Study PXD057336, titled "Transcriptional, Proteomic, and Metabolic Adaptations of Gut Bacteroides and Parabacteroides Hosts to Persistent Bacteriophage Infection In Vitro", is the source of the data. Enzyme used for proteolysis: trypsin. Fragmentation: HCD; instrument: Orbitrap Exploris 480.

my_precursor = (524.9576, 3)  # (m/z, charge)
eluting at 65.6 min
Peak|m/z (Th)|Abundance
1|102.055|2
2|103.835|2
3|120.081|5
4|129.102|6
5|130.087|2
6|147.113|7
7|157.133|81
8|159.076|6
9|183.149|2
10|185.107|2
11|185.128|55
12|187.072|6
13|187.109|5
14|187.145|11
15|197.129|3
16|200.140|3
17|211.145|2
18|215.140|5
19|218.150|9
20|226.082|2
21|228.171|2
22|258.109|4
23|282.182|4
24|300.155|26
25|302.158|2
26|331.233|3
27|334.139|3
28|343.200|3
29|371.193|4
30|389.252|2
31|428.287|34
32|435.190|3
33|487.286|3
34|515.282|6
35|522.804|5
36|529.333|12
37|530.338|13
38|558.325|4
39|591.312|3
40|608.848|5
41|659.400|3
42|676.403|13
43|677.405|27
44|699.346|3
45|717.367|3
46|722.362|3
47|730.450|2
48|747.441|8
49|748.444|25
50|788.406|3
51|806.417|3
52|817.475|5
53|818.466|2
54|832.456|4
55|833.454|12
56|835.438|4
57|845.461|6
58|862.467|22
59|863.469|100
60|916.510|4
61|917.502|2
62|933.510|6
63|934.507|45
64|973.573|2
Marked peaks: y1 +K = 147.113; y3 +NK = 389.252; y6 +DLL = 730.450; y7 +S = 817.475; y9 +GV = 973.573; y9²⁺ = 487.286; y10²⁺ +A = 522.804; y11²⁺ +A = 558.325; y12²⁺ +T = 608.848; y1-H2O = 129.102; y1-NH3 = 130.087; b2-H2O = 226.082; a1 = 102.055
Potential peptides:
- ENLTAAGVSDLLNKK 0.90
Modifications: none
Formula: C67H117N19O24
Monoisotopic mass: 1571.8519 Da
Precursor error: -0.6 ppm
Explained intensity: 7%
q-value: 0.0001
Neutral mass: 1571.851 Da
Likely also present: LADAFTPLAK/2 at m/z 523.80, with b2 = 185.128; y2 = 218.150; b3 = 300.155; y3 = 331.233; b4 = 371.193; y4 = 428.287; y5 = 529.333; y6 = 676.403; y7 = 747.441; y8 = 862.467